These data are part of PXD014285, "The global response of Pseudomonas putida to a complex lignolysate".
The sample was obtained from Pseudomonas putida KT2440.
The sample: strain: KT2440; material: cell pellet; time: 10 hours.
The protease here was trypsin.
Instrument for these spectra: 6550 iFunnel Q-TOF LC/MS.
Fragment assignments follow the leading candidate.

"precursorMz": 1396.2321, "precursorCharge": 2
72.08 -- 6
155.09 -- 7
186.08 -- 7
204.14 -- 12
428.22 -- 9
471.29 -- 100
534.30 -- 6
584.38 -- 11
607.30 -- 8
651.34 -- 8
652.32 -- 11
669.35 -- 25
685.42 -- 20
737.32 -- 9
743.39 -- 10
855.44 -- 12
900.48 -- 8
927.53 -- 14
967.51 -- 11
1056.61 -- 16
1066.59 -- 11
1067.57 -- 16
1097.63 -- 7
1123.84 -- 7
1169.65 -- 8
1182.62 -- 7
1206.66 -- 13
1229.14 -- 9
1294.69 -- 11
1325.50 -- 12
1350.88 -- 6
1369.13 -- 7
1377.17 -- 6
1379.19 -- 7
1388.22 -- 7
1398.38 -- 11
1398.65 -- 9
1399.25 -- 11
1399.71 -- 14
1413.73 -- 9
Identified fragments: {"204.14": "y2", "471.29": "y5", "584.38": "y6", "685.42": "y7", "1169.65": "y12", "1182.62": "y23(2+)", "428.22": "b4", "669.35": "b6", "967.51": "b9", "1066.59": "b10", "1294.69": "y25-H2O(2+)", "651.34": "b6-H2O", "652.32": "b6-NH3", "72.08": "imm V"}
Sequences that fit: {"NALEQLGQIVADQLENGAEITLPGIGK": "good"}
Elemental formula: C121H203N33O42; Monoisotopic mass: 2790.4763 Da; Mass error: -9.6 ppm; Matched intensity: 50%; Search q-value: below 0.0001; Protein match: DNA-binding protein HU, form N (hupN, Q88P78); Protein positions: 25-51; Protein's organism: Pseudomonas putida; Order taken from the database: N1-E4, Q5-L6, G7-I9, A11-E15, N16-I20, P23-I25, G26-K27